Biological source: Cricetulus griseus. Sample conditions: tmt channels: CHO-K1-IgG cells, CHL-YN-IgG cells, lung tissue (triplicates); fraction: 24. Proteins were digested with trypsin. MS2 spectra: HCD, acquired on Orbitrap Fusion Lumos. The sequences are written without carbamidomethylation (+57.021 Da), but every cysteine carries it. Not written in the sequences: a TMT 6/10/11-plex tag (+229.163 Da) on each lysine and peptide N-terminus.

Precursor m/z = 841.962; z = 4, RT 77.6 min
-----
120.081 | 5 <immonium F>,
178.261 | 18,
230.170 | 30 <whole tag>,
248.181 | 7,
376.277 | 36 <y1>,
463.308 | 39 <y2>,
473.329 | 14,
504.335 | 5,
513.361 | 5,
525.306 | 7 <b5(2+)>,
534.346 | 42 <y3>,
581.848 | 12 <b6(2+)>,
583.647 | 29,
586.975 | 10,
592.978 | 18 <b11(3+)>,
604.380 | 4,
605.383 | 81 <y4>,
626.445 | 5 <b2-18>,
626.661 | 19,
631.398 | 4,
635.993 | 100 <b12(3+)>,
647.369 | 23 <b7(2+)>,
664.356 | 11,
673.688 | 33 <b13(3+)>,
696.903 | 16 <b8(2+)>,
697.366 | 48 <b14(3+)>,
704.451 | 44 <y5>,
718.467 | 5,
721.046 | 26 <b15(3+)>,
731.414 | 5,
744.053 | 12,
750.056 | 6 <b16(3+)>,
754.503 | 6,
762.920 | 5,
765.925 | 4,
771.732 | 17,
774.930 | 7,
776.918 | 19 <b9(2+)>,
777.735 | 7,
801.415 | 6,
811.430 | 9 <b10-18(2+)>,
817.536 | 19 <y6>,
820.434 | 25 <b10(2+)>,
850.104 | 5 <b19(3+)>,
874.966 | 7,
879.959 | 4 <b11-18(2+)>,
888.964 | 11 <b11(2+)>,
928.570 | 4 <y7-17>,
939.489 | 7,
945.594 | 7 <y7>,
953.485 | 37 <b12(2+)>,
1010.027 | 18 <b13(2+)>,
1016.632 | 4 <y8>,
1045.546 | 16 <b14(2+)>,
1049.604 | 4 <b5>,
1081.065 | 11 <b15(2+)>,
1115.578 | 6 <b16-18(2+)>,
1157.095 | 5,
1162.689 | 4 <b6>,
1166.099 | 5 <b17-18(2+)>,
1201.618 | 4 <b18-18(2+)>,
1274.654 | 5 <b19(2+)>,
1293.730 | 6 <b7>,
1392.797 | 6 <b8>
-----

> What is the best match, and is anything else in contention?
GKFEELMVCSHEIAASTAQLVAASK (confidence 99%)